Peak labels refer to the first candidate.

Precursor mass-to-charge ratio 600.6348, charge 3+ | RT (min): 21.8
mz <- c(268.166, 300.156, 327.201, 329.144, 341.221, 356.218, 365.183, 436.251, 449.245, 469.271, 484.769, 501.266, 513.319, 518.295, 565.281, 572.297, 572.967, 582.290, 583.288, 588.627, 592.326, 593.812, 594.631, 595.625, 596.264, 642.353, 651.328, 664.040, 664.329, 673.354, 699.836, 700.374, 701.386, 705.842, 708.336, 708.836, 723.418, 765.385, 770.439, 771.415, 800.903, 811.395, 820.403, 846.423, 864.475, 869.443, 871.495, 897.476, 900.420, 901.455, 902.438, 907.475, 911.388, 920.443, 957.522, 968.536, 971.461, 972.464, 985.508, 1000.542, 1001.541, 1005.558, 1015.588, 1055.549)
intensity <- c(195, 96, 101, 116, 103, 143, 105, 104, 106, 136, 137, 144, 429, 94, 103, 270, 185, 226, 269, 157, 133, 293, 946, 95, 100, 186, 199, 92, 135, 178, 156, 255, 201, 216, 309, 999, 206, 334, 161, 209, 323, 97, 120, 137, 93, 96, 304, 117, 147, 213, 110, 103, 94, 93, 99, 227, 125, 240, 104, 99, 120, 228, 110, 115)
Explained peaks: 513.319 -> y4 | 642.353 -> y5 | 770.439 -> y6 | 871.495 -> y7 | 436.251 -> y7^2 | 1000.542 -> y8 | 593.812 -> y9^2 | 651.328 -> y10^2 | 708.836 -> y11^2 | 765.385 -> y12^2 | 800.903 -> y13^2 | 699.836 -> y11-H2O^2 | 596.264 -> b6-H2O | 911.388 -> b8-H2O | 594.631 -> precursor-H2O^3 | 300.156 -> internal ALD | 1001.541 -> y8+i
What it could be:
- QAALDDWETKEPQLR [almost certain, 99%]
Chemical formula: C78H122N22O27
Calculated monoisotopic mass: 1798.8850 Da
Share of listed intensity explained: 41%
Bonds covered: 10 of 14
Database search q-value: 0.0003

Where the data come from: The sample originates from Myxococcus xanthus DK 1622. Sample details: strain: DK1622 background; material: cells. Enzyme used for proteolysis: trypsin. MS2 spectra: HCD, acquired on Orbitrap Exploris 480.